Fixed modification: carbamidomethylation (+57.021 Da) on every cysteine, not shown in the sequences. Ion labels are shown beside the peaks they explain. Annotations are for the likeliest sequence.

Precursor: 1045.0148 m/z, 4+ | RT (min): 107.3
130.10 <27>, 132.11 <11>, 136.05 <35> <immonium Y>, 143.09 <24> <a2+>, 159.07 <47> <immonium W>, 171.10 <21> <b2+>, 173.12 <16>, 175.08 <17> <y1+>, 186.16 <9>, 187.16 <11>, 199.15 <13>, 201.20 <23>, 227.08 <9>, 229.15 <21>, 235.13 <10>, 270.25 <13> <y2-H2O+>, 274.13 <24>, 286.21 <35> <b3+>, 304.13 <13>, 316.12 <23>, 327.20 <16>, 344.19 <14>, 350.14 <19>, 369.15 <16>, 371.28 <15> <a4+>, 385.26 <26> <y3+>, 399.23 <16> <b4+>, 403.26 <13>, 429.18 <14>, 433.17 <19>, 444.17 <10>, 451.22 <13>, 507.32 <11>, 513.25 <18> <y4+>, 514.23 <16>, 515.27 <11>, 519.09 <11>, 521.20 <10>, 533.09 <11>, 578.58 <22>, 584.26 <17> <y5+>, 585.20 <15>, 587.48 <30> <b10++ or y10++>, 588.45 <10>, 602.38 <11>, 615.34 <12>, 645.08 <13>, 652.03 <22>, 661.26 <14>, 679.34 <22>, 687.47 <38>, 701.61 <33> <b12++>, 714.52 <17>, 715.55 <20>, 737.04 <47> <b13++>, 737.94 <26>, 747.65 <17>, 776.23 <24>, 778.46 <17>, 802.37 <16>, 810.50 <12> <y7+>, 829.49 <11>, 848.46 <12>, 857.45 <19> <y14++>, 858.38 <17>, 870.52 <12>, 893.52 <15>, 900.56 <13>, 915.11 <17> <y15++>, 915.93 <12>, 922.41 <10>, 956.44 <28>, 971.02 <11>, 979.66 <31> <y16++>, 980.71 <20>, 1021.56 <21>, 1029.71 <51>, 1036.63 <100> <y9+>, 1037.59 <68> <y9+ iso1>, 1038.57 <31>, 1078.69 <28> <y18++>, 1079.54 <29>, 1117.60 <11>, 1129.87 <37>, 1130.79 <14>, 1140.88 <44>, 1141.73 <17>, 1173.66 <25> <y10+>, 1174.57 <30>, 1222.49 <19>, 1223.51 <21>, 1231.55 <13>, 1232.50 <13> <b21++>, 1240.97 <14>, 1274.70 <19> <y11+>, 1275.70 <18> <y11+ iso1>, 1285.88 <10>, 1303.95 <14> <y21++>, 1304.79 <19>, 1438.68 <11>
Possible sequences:
- VADIDLFDHM(ox)NNAVYWTVVEDYLYTHPELLAQPLR: confident, 99%
Modifications: oxidation on M10
Molecular formula: C192H282N46O57S
Error: -0.0 ppm
Share of listed intensity explained: 37%
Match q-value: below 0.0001
Order not fixed by the main ion series: V1-A2, D5-N12, Y15-T17, Y22-Y24, P27-E28, P33-L34

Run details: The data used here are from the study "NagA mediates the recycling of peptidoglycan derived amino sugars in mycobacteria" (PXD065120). The sample originates from Mycolicibacterium smegmatis. Conditions of this sample: material: whole cells; medium: Middlebrook 7H9; time: mid-exponential phase (OD600 0.8); genotype: nagA deletion mutant. Proteolysis: trypsin. Source instrument: Orbitrap Fusion. Fragment tolerance: 0.5 m/z.